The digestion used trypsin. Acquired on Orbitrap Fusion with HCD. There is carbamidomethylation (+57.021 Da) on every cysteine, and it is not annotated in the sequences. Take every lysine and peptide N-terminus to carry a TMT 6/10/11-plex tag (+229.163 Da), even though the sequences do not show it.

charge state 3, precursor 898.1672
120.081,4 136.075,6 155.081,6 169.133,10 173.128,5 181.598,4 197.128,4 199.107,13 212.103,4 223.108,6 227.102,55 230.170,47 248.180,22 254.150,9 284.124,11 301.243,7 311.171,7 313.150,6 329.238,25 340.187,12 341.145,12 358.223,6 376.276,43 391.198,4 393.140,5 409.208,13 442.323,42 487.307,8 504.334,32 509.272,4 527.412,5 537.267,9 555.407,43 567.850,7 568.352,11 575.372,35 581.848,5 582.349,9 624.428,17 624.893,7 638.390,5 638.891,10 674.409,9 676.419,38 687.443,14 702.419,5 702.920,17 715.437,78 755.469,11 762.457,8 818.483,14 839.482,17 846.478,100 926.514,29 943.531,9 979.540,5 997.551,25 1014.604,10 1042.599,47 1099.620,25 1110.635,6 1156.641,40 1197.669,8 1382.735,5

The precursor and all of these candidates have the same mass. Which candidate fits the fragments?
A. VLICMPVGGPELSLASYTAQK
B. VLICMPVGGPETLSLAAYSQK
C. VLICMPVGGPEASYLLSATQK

It is A, VLICMPVGGPELSLASYTAQK. Matched b and y ions by option: 19 for A, 12 for B and 13 for C.

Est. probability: 0.99
Peak labels: 376.276 y1+, 504.334 y2+, 575.372 y3+, 676.419 y4+, 839.482 y5+, 926.514 y6+, 997.551 y7+, 1110.635 y8+, 1197.669 y9+, 329.238 b1+, 442.323 b2+, 555.407 b3+, 715.437 b4+, 846.478 b5+, 943.531 b6+, 1042.599 b7+, 1099.620 b8+, 1156.641 b9+, 1382.735 b11+, 487.307 y2-NH3+, 979.540 y7-H2O+, 301.243 a1+, 527.412 a3+, 687.443 a4+, 818.483 a5+, 1014.604 a7+, 155.081 internal-GP, 169.133 internal-PV-CO, 197.128 internal-PV, 199.107 internal-PE-CO, 212.103 internal-GGP, 227.102 internal-PE, 254.150 internal-PVG, 284.124 internal-GPE, 311.171 internal-PVGG, 340.187 internal-PEL, 341.145 internal-GGPE, 537.267 internal-PVGGPE, 136.075 Imm-Y, 230.170 tag ion